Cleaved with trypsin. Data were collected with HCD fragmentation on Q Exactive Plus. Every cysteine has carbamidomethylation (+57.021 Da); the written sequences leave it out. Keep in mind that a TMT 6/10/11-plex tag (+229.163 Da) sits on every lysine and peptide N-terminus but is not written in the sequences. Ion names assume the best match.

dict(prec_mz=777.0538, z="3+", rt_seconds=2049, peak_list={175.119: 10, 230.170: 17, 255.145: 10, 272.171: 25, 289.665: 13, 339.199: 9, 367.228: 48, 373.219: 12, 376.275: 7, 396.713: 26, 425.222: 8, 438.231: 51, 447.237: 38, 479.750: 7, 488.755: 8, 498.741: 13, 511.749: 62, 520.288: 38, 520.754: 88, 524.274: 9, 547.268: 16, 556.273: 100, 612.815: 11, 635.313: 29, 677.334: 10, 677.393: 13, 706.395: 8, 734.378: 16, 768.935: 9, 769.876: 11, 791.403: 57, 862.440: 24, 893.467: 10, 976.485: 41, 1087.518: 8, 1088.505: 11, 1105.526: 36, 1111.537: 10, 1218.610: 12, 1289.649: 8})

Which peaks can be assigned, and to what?
175.12 [y1 +R], 272.17 [y2 +P], 373.22 [y3 +T], 520.29 [y4 +F], 635.31 [y5 +D], 734.38 [y6 +V], 791.40 [y7 +G], 862.44 [y8 +A], 976.49 [y9 +N], 1105.53 [y10 +E], 1218.61 [y11 +L], 1289.65 [y12 +A], 367.23 [b1 +H], 289.67 [b3^2 +PN], 677.39 [b4 +V], 339.20 [b4^2], 396.71 [b5^2 +D], 893.47 [b6 +T], 447.24 [b6^2], 520.75 [b7^2 +M(+15.99)], 1111.54 [b8 +A], 556.27 [b8^2], 612.82 [b9^2 +L], 677.33 [b10^2 +E], 769.88 [b12^2 +NA], 255.15 [y2-NH3], 1087.52 [y10-H2O], 1088.51 [y10-NH3], 438.23 [b6-H2O^2], 511.75 [b7-H2O^2], 547.27 [b8-H2O^2], 230.17 [whole tag]

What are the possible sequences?
HPNVDTM(+15.99)ALENAGVDFTPR
Probability: 0.99
Lower-ranked matches: nothing close